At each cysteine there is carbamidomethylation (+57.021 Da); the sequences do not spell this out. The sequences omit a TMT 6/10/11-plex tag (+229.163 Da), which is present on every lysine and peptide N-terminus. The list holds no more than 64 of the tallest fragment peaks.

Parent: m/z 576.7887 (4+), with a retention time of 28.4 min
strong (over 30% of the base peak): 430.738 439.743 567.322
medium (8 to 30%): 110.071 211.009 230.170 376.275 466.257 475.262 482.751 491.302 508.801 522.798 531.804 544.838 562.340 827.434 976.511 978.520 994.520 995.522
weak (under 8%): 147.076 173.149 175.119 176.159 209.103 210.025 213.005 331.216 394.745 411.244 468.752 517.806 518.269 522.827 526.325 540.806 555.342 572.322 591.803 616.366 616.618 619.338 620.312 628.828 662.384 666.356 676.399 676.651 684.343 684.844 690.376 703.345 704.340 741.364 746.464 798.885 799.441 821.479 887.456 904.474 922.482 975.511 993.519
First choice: FGQGAHHAFGQGGNM(+15.99)ADK
Est. probability: 99%
Modifications: oxidation on M15
Calculated mass: 2303.1271 Da
Mass error: -0.6 ppm
Bonds covered: 12 of 17
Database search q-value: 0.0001
Stretches of unproven order: F1-G4, N14-M15
Explained peaks:
230.170,intact tag
110.071,H immonium
376.275,y1
491.302,y2
827.434,b6
562.340,y3
482.751,b7^2
690.376,b5
518.269,b8^2
591.803,b9^2
620.312,b10^2
684.844,b11^2 M+1
684.343,b11^2
799.441,a6
741.364,b13^2
662.384,a5
619.338,b4
704.340,b12-NH3^2
798.885,y13-H2O^2

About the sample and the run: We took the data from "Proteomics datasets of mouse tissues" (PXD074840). Species sampled: Mus musculus. The sample: strain: C57BL/6N; sex: male and female mixed in TMT set. Peptides were produced with trypsin as the protease. MS/MS on Orbitrap Exploris 240, fragmentation by HCD.